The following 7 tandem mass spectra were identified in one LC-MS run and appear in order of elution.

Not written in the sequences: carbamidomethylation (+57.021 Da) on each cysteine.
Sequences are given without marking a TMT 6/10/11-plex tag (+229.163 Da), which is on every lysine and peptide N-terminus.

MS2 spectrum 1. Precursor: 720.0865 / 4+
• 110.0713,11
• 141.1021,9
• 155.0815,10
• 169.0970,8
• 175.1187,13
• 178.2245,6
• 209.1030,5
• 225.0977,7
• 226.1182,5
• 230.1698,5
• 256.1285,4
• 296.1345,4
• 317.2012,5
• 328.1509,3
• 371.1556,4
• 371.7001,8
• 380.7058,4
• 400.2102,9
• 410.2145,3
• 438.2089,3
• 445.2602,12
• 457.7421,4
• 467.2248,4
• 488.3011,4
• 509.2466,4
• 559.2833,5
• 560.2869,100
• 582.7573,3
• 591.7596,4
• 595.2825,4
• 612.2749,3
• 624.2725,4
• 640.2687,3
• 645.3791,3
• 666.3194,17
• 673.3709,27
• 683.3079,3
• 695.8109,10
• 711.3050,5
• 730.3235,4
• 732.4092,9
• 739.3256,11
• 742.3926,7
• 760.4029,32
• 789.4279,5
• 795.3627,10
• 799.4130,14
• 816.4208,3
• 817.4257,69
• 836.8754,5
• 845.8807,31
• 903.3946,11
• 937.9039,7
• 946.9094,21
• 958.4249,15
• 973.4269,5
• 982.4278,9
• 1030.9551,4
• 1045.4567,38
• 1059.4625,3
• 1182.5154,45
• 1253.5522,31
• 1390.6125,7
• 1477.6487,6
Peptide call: SQDLSGPASN[Deamidated]GGVSHAHSYEAQYER (very strong, 99%)
Bond coverage: 21 of 24 | Observed mass: 2876.317 Da
Fragment matches:
175.1187,y1
467.2248,y3
595.2825,y4
666.3194,y5
795.3627,y6
958.4249,y7
1045.4567,y8
1182.5154,y9
591.7596,y9^2+
1253.5522,y10
1390.6125,y11
695.8109,y11^2+
1477.6487,y12
739.3256,y12^2+
845.8807,y15^2+
903.3946,y16^2+
946.9094,y17^2+
982.4278,y18^2+
1030.9551,y19^2+
1059.4625,y20^2+
317.2012,b1
445.2602,b2
560.2869,b3
673.3709,b4
760.4029,b5
817.4257,b6
582.7573,y9-18^2+
730.3235,y12-18^2+
836.8754,y15-18^2+
937.9039,y17-18^2+
973.4269,y18-18^2+
742.3926,b5-18
799.4130,b6-18
645.3791,a4
732.4092,a5
789.4279,a6
141.1021,internal PA-28
155.0815,internal GP
169.0970,internal PA
209.1030,internal HA
225.0977,internal SH
226.1182,internal GPA
256.1285,internal PAS
296.1345,internal SHA
371.1556,internal PASN[Deamidated]
110.0713,Imm-H
230.1698,intact tag

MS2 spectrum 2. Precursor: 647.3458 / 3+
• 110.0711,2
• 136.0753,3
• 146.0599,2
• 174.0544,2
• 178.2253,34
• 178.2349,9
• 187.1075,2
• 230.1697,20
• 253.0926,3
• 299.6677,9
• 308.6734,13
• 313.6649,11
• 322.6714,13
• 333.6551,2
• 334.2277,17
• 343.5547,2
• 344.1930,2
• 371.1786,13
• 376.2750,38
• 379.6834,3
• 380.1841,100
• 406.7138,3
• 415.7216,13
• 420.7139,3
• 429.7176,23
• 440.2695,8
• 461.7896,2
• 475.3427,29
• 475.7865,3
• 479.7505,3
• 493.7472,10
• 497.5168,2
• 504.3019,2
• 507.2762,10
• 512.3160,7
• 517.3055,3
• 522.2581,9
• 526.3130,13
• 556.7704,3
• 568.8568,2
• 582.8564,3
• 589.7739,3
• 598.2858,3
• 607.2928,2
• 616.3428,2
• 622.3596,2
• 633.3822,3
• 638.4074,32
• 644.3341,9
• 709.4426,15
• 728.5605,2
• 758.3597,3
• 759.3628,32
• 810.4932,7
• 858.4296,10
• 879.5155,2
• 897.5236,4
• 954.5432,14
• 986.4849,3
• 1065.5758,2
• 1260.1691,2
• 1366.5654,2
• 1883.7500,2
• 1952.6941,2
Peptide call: SW[Trp->Kynurenin]HDVQGSTAYVK (strong, 90%)
Bond coverage: 11 of 12 | Observed mass: 1939.016 Da
Fragment matches:
376.2750,y1
475.3427,y2
638.4074,y3
709.4426,y4
810.4932,y5
897.5236,y6
954.5432,y7
507.2762,b2
644.3341,b3
322.6714,b3^2+
759.3628,b4
380.1841,b4^2+
858.4296,b5
429.7176,b5^2+
986.4849,b6
493.7472,b6^2+
522.2581,b7^2+
879.5155,y6-18
1065.5758,y8-17
313.6649,b3-18^2+
371.1786,b4-18^2+
420.7139,b5-18^2+
556.7704,b8-18^2+
607.2928,b9-18^2+
616.3428,a3
253.0926,internal HD
110.0711,Imm-H
136.0753,Imm-Y
230.1697,intact tag

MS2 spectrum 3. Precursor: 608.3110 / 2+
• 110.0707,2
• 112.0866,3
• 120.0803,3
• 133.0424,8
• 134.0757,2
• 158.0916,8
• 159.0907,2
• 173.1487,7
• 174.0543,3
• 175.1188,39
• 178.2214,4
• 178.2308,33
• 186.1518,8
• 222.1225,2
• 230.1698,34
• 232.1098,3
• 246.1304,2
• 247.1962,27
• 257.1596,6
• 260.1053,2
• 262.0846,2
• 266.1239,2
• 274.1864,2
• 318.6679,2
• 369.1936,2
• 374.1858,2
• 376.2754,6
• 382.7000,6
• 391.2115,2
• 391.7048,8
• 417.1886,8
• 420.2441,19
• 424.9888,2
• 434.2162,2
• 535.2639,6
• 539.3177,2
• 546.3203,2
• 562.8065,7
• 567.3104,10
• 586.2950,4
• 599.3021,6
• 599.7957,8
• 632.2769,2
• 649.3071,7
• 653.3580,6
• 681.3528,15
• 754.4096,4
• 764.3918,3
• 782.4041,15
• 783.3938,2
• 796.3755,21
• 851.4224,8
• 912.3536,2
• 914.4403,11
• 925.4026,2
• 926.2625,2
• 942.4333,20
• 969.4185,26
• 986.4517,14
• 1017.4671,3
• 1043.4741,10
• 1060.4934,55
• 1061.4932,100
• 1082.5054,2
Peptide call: W[Trp->Kynurenin]FNTCVR (strong, 90%)
Bond coverage: 6 of 6 | Observed mass: 1214.607 Da
Fragment matches:
175.1188,y1
274.1864,y2
434.2162,y3
535.2639,y4
649.3071,y5
796.3755,y6
420.2441,b1
567.3104,b2
681.3528,b3
782.4041,b4
942.4333,b5
158.0916,y1-17
257.1596,y2-17
417.1886,y3-17
632.2769,y5-17
764.3918,b4-18
925.4026,b5-17
539.3177,a2
653.3580,a3
754.4096,a4
914.4403,a5
599.3021,p-18^2+
599.7957,p-17^2+
112.0866,Imm-R-17
120.0803,Imm-F
133.0424,Imm-C(cam)
159.0907,Imm-W
230.1698,intact tag

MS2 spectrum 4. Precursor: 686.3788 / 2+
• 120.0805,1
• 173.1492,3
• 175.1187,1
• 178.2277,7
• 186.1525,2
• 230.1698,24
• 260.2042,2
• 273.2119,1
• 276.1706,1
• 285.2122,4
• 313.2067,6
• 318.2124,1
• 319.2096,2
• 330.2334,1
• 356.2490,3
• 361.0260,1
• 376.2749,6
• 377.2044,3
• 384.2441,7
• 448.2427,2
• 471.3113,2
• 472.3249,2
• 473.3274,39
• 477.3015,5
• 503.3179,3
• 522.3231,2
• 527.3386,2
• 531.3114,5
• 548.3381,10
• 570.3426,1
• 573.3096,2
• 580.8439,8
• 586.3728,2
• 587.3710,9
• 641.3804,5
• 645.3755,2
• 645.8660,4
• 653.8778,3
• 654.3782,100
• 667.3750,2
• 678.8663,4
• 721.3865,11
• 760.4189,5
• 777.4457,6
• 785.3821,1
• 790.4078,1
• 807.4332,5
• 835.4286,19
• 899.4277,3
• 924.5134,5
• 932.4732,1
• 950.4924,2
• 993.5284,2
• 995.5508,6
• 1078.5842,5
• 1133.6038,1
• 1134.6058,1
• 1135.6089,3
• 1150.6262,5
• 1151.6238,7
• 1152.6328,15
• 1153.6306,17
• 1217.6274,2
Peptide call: M[Oxidation]AFW[Trp->Kynurenin]NPK (strong, 90%)
Bond coverage: 6 of 6 | Observed mass: 1370.743 Da
Fragment matches:
376.2749,y1
473.3274,y2
587.3710,y3
777.4457,y4
924.5134,y5
995.5508,y6
377.2044,b1
448.2427,b2
785.3821,b4
899.4277,b5
570.3426,y3-17
760.4189,y4-17
384.2441,b2-64
531.3114,b3-64
721.3865,b4-64
835.4286,b5-64
654.3782,p-64^2+
120.0805,Imm-F
230.1698,intact tag

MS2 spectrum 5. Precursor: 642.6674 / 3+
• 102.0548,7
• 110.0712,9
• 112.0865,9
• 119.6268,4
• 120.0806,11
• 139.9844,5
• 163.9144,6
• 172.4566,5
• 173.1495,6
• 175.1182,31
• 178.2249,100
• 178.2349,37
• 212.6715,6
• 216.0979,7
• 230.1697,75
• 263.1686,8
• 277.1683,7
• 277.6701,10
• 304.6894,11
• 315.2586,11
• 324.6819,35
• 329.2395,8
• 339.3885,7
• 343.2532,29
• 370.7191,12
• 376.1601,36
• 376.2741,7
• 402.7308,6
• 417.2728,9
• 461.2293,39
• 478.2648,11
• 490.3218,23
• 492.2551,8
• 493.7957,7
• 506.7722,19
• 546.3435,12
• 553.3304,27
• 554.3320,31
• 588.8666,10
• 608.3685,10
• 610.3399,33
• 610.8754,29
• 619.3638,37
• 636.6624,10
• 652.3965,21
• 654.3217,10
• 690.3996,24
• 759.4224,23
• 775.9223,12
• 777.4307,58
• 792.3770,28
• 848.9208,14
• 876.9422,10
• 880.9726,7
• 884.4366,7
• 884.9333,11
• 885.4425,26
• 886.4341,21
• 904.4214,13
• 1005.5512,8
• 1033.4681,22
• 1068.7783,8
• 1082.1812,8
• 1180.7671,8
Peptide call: LFEASVETGDRVW[Dioxidation]R (strong, 90%)
Bond coverage: 9 of 13 | Observed mass: 1924.980 Da
Fragment matches:
175.1182,y1
492.2551,y3
324.6819,y4^2+
461.2293,y7^2+
654.3217,y11^2+
792.3770,y13^2+
343.2532,b1
490.3218,b2
619.3638,b3
690.3996,b4
777.4307,b5
1005.5512,b7
376.1601,y2-17
904.4214,y7-17
1033.4681,y8-17
759.4224,b5-18
315.2586,a1
636.6624,p-18^3+
102.0548,Imm-E
112.0865,Imm-R-17
120.0806,Imm-F
230.1697,intact tag

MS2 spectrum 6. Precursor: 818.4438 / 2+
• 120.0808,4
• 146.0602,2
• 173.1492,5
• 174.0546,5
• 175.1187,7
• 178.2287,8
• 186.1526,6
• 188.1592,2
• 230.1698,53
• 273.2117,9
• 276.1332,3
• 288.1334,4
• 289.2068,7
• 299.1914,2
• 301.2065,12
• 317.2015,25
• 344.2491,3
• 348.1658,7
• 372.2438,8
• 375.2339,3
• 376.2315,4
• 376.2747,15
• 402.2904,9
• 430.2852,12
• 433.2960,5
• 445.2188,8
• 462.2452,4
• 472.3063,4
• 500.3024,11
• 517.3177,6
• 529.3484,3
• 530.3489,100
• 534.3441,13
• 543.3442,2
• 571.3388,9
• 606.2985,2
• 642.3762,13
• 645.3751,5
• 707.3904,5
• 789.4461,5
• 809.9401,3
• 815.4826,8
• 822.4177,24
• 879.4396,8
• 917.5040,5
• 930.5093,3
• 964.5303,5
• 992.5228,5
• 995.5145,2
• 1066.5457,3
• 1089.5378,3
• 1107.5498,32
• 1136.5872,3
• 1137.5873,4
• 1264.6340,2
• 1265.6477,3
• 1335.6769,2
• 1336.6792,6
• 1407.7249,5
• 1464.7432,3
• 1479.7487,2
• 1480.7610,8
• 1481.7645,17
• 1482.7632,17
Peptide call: AAQAAFQLGSPW[Trp->Kynurenin]R (strong, 90%)
Bond coverage: 10 of 12 | Observed mass: 1634.873 Da
Fragment matches:
175.1187,y1
462.2452,y3
606.2985,y5
1136.5872,y10
1264.6340,y11
1335.6769,y12
301.2065,b1
372.2438,b2
500.3024,b3
571.3388,b4
642.3762,b5
789.4461,b6
917.5040,b7
348.1658,y2-17
445.2188,y3-17
273.2117,a1
344.2491,a2
472.3063,a3
543.3442,a4
120.0808,Imm-F
230.1698,intact tag
1265.6477,y11 M+1

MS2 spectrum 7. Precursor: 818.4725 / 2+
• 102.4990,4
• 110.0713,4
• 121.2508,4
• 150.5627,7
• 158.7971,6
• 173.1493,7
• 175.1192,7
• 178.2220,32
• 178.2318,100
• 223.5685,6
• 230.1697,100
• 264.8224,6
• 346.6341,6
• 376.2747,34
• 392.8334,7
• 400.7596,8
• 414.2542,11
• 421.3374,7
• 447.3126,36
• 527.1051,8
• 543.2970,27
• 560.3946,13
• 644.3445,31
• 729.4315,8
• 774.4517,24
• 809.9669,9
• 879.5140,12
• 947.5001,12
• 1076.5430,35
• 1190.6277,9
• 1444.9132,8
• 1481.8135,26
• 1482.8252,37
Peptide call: PSETLW[Trp->Kynurenin]EIAK (strong, 90%)
Bond coverage: 8 of 9 | Observed mass: 1634.930 Da
Fragment matches:
376.2747,y1
447.3126,y2
560.3946,y3
879.5140,y5
414.2542,b2
543.2970,b3
644.3445,b4
947.5001,b6
1076.5430,b7
230.1697,intact tag

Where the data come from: The origin of the sample is Rattus norvegicus. Thermal proteome profiling is applied to tissues from animals dosed with the histone deacetylase inhibitor panobinostat, and to whole blood, to map proteome-wide thermal stability and organ-specific target and off-target engagement. Samples heated across a temperature range are multiplexed with TMT10 labels, so each run holds several temperature points. Enzyme: trypsin. Which instrument and fragmentation? Q Exactive and HCD.